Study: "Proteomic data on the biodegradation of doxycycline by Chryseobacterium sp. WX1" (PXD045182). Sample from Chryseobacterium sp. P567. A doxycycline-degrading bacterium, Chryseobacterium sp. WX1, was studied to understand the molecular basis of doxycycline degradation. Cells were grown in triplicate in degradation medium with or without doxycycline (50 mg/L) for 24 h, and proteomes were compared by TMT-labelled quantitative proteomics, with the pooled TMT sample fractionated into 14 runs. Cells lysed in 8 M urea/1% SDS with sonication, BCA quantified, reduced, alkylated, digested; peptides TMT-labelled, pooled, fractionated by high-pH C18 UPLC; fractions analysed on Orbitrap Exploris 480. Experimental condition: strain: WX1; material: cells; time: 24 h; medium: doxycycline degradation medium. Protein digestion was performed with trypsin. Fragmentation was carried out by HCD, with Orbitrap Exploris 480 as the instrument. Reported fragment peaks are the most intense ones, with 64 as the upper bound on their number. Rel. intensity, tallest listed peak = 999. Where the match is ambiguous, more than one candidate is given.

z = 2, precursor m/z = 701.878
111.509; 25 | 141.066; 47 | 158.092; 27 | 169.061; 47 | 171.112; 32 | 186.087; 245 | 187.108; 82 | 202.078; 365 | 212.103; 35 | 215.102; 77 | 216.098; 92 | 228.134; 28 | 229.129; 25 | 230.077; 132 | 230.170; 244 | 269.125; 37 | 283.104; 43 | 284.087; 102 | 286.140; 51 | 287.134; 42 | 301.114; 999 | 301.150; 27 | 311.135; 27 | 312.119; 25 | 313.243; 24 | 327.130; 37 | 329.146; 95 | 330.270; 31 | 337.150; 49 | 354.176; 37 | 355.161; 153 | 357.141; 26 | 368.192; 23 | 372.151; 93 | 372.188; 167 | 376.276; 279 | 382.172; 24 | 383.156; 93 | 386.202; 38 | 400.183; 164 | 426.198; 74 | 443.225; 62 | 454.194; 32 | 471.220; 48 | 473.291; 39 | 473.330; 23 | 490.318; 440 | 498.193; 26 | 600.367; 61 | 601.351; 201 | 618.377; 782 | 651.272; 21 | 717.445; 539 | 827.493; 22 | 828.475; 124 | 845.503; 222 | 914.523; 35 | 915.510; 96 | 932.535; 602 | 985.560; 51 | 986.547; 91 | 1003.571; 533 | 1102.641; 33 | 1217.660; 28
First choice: ANDVASQVQNK[+229.1629]
Confidence: 99%
Modified residues: a TMT 6/10/11-plex tag on K11; Calculated monoisotopic mass: 1401.7415 Da; Share of listed intensity explained: 85%; Cleavages seen: 9 of 10; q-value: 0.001; Order not fixed by the main ion series: A1-N2
What each peak is:
111.509; 25 = n/a | 141.066; 47 = n/a | 158.092; 27 = a2 | 169.061; 47 = b2-NH3 | 171.112; 32 = internal-VA | 186.087; 245 = b2 | 187.108; 82 = internal-DV-CO | 202.078; 365 = n/a | 212.103; 35 = n/a | 215.102; 77 = internal-DV | 216.098; 92 = internal-SQ | 228.134; 28 = internal-QV | 229.129; 25 = n/a | 230.077; 132 = internal-ND | 230.170; 244 = cleaved tag | 269.125; 37 = internal-ASQ-H2O | 283.104; 43 = b3-H2O | 284.087; 102 = b3-NH3 | 286.140; 51 = internal-DVA | 287.134; 42 = internal-ASQ | 301.114; 999 = b3 | 301.150; 27 = n/a | 311.135; 27 = n/a | 312.119; 25 = n/a | 313.243; 24 = n/a | 327.130; 37 = n/a | 329.146; 95 = internal-NDV | 330.270; 31 = n/a | 337.150; 49 = n/a | 354.176; 37 = n/a | 355.161; 153 = n/a | 357.141; 26 = n/a | 368.192; 23 = n/a | 372.151; 93 = n/a | 372.188; 167 = a4 | 376.276; 279 = y1 | 382.172; 24 = b4-H2O | 383.156; 93 = b4-NH3 | 386.202; 38 = internal-VASQ | 400.183; 164 = b4 | 426.198; 74 = n/a | 443.225; 62 = a5 | 454.194; 32 = b5-NH3 | 471.220; 48 = b5 | 473.291; 39 = y2-NH3 | 473.330; 23 = n/a | 490.318; 440 = y2 | 498.193; 26 = n/a | 600.367; 61 = y3-H2O | 601.351; 201 = y3-NH3 | 618.377; 782 = y3 | 651.272; 21 = n/a | 717.445; 539 = y4 | 827.493; 22 = n/a | 828.475; 124 = y5-NH3 | 845.503; 222 = y5 | 914.523; 35 = y6-H2O | 915.510; 96 = y6-NH3 | 932.535; 602 = y6 | 985.560; 51 = y7-H2O | 986.547; 91 = y7-NH3 | 1003.571; 533 = y7 | 1102.641; 33 = y8 | 1217.660; 28 = y9